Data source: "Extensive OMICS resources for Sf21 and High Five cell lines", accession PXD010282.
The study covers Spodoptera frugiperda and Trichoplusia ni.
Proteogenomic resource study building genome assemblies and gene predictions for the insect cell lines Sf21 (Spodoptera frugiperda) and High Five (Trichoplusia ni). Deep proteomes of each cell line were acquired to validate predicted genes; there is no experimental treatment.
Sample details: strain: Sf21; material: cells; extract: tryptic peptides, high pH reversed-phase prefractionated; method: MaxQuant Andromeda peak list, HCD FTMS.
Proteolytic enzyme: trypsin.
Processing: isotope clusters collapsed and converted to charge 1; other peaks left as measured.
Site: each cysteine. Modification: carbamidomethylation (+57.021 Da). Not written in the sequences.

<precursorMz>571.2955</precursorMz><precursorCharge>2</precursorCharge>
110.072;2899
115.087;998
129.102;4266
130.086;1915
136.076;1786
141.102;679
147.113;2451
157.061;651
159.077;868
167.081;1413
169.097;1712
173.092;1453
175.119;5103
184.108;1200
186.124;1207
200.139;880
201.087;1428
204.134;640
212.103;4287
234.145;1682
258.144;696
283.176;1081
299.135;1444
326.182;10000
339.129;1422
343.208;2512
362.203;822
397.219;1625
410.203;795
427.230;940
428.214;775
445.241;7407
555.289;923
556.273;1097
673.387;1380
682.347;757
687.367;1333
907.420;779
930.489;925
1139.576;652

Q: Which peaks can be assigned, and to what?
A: 147.113 = y1 +K, 234.145 = y2 +S, 445.241 = y4 +PN, 687.367 = y6 +LE, 930.489 = y9 +SGV, 212.103 = b2 +PN, 299.135 = b3 +S, 129.102 = y1-H2O, 130.086 = y1-NH3, 427.230 = y4-H2O, 428.214 = y4-NH3, 556.273 = y5-H2O, 339.129 = b4-NH3, 184.108 = a2

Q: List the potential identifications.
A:
* PNSGVLEPNSK [very high, 99%]

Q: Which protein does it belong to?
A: SFRICE_011249 (SFRICE_011249, A0A2H1VV92, Spodoptera frugiperda), residues 58 to 68 (not unique: other genes encoding it, 1).

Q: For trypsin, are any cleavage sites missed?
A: No missed sites.

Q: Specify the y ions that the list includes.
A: y1, y2, y4, y6 and y9.